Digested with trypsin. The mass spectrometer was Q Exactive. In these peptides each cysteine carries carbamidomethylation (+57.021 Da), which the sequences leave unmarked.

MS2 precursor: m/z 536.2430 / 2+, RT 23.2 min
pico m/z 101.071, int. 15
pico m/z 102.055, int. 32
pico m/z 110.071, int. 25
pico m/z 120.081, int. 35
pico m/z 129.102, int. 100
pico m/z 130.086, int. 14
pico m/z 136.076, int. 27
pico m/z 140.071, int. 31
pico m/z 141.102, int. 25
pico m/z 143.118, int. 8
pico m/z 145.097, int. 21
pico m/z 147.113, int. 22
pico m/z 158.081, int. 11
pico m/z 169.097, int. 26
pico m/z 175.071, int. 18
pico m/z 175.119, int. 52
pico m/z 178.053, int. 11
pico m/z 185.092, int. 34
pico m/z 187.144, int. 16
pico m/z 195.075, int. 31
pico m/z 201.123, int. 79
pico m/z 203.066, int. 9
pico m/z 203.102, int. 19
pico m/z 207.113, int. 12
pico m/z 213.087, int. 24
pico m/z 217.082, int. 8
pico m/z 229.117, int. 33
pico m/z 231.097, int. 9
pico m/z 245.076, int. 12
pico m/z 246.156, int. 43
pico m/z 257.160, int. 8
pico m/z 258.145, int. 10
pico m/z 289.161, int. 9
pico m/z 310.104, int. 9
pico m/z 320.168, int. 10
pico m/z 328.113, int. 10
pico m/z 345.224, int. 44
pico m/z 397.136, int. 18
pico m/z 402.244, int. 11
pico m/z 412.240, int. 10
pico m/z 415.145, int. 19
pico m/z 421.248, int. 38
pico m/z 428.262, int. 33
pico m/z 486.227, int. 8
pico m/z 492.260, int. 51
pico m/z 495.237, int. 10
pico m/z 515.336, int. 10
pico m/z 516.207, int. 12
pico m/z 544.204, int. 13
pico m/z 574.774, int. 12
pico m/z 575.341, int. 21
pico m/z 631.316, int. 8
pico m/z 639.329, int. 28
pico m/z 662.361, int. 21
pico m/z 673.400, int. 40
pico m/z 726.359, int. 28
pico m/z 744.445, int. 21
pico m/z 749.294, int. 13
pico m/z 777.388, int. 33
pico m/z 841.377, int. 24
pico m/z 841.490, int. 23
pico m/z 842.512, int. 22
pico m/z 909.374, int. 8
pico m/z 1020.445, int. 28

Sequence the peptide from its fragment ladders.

With m/z 536.2430 and charge 2+, the precursor has a neutral mass of 1070.471 Da.

The y series goes from the C-terminus, and its starting value is water plus a proton (19.018):
y1 175.119: +156.101 = R
y2 246.156: +71.037 = A
y3 345.224: +99.068 = V
y4 492.260: +147.036 = M(+15.99)
y5 639.329: +147.069 = F
y6 726.359: +87.030 = S
Delta mass, final y ion to intact peptide (MH+): 345.12 = an open gap

What the steps support is {345.12}SFM(ox)VAR; they leave the rest open.

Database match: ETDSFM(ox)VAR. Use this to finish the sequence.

ETD weighs 345.117, for the gap of 345.12.
Its calculated mass is 1070.470 Da, and the precursor gives 1070.471.

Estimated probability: 99%
Fragment assignments: 175.12: y1+, 492.26: y4+, 345.22: y3+, 246.16: y2+, 120.08: immonium F, 428.26: y4-CH4SO+, 777.39: y7-CH4SO+, 102.06: a1+, 726.36: y6+, 639.33: y5+, 213.09: b2-H2O+, 662.36: y6-CH4SO+, 415.15: b4-H2O+, 203.10: a2+, 328.11: b3-H2O+, 320.17: y5++, 231.10: b2+